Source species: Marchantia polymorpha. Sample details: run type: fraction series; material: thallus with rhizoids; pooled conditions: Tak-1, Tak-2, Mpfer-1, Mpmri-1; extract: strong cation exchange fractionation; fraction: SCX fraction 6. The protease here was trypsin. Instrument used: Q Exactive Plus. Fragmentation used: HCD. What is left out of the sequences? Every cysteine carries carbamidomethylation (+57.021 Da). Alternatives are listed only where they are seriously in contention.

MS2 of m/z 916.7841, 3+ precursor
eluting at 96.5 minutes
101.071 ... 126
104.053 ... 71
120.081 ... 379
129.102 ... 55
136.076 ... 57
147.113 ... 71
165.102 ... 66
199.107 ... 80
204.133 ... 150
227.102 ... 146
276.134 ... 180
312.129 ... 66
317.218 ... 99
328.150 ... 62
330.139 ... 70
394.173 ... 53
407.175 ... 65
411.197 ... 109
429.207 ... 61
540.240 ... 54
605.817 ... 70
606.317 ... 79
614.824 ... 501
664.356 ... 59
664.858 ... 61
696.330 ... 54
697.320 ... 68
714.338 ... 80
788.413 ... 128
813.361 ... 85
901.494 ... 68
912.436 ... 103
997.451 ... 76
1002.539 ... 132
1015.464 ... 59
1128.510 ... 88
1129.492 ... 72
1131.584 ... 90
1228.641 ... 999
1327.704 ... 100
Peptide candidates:
  GANSVEGVEATMFQVPETLNEEVLGK - 0.99
PTMs: none
Chemical formula: C118H190N30O43S
Precursor mass error: -0.7 ppm
Share of listed intensity explained: 88%
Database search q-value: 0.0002
From protein: NAD(P)H dehydrogenase (quinone) (AXG93_4085s1300, A0A176WHV2)
Order not shown by the fragments: G1-S4, E6-V8, E9-T11, M12-Q14, N20-V23
Peak labels: 101.071 a2; 104.053 imm(M); 120.081 imm(F); 129.102 y1-H2O; 147.113 y1; 199.107 int PE-CO; 204.133 y2; 227.102 int PE; 276.134 int FQ; 312.129 b4-H2O; 317.218 y3; 328.150 int PET; 330.139 b4; 407.175 int MFQ; 411.197 b5-H2O; 429.207 b5; 540.240 b6-H2O; 605.817 y11-H2O++; 606.317 y11-H2O++ M+1; 614.824 y11++; 664.356 y12++; 664.858 y12++ M+1; 696.330 b8-H2O; 714.338 b8; 788.413 y7; 901.494 y8; 997.451 b11-H2O; 1002.539 y9; 1015.464 b11; 1131.584 y10; 1228.641 y11; 1327.704 y12